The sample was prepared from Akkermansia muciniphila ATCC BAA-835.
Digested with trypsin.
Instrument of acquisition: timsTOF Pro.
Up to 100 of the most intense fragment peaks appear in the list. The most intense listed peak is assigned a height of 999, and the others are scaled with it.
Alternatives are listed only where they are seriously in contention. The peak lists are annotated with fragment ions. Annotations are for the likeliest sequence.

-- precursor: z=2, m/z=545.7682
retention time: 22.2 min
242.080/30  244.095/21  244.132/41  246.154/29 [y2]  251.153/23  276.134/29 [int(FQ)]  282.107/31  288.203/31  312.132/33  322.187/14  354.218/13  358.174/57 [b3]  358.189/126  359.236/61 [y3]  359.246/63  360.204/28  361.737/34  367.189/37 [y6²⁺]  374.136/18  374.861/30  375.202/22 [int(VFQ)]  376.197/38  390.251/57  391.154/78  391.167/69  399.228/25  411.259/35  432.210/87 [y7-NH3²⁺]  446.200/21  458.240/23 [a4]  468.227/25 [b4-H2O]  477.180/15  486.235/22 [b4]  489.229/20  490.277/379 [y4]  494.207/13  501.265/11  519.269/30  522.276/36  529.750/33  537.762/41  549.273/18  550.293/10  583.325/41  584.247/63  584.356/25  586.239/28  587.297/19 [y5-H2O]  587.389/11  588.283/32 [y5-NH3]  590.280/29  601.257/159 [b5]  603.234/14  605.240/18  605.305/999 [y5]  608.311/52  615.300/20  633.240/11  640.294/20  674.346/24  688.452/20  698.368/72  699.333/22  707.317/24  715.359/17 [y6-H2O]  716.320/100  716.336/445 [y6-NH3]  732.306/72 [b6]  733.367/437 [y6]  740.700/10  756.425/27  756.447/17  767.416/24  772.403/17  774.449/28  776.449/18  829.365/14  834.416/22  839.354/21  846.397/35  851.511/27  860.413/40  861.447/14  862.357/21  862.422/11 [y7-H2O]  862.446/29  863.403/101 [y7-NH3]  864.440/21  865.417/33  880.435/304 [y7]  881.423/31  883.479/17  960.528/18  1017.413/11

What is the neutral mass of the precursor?
Subtract 1.00728 from the m/z and multiply the result by 2: 1089.522 Da.

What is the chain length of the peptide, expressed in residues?
A total of 9 residues.

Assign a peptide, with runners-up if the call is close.
[Gln->pyro-Glu]-QVFQDMLAR
ID confidence: very high, 99%

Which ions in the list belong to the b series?
b3, b4, b5 and b6.